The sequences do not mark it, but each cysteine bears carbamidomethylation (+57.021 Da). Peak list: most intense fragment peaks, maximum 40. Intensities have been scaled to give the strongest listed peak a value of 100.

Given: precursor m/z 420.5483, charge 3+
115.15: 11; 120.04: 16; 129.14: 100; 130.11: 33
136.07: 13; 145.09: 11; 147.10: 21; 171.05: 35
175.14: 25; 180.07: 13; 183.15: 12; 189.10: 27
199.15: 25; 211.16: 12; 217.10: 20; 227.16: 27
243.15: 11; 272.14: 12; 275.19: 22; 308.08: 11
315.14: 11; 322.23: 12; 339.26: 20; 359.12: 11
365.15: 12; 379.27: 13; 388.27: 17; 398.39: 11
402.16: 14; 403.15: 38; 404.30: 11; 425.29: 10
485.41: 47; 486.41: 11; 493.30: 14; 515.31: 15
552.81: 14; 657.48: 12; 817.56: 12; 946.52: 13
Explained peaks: 147.10 (y1 +K), 275.19 (y2 +K), 388.27 (y3 +L), 485.41 (y4 +P), 243.15 (y4++), 657.48 (y6 +TA), 817.56 (y7 +C), 946.52 (y8 +E), 217.10 (b2 +TD), 493.30 (b9++), 129.14 (y1-H2O), 199.15 (b2-H2O), 379.27 (b7-H2O++), 189.10 (a2), 486.41 (y4 M+1)
Interpretation: TDPECTAPLKK
Estimated confidence: confident
Mods: only the fixed ones | Formula: C53H90N14O19S | Mass error: +0.3 ppm | Matched intensity: 47% | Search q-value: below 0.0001 | Protein's organism: Mus musculus | Precursor neutral mass: 1258.623 Da

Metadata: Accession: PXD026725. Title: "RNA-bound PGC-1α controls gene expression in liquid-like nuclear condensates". The sample was taken from Mus musculus. enzyme=trypsin. Fragments were measured at unit resolution, so match them within 0.5 m/z.